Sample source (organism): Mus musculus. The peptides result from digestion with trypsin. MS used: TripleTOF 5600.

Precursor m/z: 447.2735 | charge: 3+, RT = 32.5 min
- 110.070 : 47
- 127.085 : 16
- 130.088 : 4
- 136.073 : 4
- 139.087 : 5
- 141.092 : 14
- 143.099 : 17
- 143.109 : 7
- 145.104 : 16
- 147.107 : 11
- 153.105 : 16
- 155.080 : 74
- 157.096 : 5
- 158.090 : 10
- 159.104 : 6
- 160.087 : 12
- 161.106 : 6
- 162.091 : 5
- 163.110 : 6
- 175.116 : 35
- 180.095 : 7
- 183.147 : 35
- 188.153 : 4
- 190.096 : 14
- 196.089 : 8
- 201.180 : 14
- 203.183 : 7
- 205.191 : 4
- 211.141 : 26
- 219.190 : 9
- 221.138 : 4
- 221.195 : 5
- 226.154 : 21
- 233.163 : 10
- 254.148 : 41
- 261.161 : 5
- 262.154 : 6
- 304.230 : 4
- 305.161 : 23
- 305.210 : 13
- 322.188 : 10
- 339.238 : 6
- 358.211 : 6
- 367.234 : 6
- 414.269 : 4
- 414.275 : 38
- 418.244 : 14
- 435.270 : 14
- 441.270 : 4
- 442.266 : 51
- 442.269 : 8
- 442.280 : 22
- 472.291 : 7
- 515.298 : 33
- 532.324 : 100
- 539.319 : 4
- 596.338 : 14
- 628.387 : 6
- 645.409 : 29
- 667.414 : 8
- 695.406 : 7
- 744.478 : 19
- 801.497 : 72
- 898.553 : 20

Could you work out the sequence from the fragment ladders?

The precursor at m/z 447.2735 with charge 3+ has a neutral mass of 1338.799 Da.

y-ion ladder, read starting at the C-terminus, from H2O plus a proton (19.018):
y1 175.116: +156.098 = R
y2 322.188: +147.072 = F
y3 435.270: +113.082 = L/I
y4 532.324: +97.054 = P
y5 645.409: +113.085 = L/I
y6 744.478: +99.069 = V
y7 801.497: +57.019 = G
y8 898.553: +97.056 = P
Interval from the last y ion to the full peptide (MH+): 441.25 = H with the terminal +304.21

Start at 1.007 (a proton) and follow the b series from the N-terminus:
b1 442.269: +441.262 = H with the terminal +304.21
b2 539.319: +97.050 = P
b3 596.338: +57.019 = G
b4 695.406: +99.068 = V

The peptide matched here is [+304.2054]-HPGVLPLFR; its mass is calculated as 1338.808 Da. These steps cannot tell L from I.

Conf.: secure
Matched peaks:
175.116 y1
322.188 y2
435.270 y3
532.324 y4
645.409 y5
744.478 y6
801.497 y7
898.553 y8
442.269 b1
539.319 b2
596.338 b3
695.406 b4
158.090 y1-NH3
305.161 y2-NH3
418.244 y3-NH3
515.298 y4-NH3
628.387 y5-NH3
261.161 b2-H2O²⁺
414.275 a1
667.414 a4
441.270 prec-H2O³⁺
127.085 int(PG-CO)
155.080 int(PG)
157.096 int(GV)
254.148 int(PGV)
358.211 int(PLF)
367.234 int(PGVL)
110.070 imm. H
305.210 tag ion